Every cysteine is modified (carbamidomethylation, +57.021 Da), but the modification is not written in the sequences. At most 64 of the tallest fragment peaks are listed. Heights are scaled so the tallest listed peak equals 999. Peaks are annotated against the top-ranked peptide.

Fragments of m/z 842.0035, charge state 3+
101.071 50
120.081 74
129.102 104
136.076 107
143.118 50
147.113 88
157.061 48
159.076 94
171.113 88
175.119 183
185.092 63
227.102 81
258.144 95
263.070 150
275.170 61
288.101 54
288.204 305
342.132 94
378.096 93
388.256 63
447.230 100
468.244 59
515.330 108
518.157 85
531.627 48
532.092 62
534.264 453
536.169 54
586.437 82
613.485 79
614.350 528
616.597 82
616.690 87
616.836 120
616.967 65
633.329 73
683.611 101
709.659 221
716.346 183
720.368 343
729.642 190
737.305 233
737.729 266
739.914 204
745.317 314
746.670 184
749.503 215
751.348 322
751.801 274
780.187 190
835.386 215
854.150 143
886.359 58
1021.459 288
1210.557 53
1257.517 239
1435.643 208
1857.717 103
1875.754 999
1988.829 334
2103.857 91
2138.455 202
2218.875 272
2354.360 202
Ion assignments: 101.07 (Q immonium); 159.08 (b2); 175.12 (y1); 288.10 (b3-H2O); 378.10 (internal M[+15.9949]DD); 447.23 (y4); 518.16 (b5-H2O); 534.26 (y5); 536.17 (b5); 633.33 (y6); 720.37 (y7); 835.39 (y8); 886.36 (y17-NH3++); 1021.46 (y10); 1857.72 (y18-H2O); 1875.75 (y18); 1988.83 (y19); 2103.86 (y20); 2218.88 (y21)
Suggested sequence: GTM[+15.9949]DDISQEEGSSQGEDSVSGSQR + a sodium ion in place of a proton (+21.982 Da) (site open) - fairly high
Protein's organism: Homo sapiens

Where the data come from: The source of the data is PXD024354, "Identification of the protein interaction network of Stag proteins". The sample analysed here came from Homo sapiens. The sample: strain: HCT116 RAD21-mAID-mClover OsTIR1; material: chromatin-bound protein immunoprecipitate. The peptides result from digestion with trypsin. The experiment used Q Exactive as its mass spectrometer. The peak lists were processed by MaxQuant, which moves fragments of known charge to their 1+ m/z.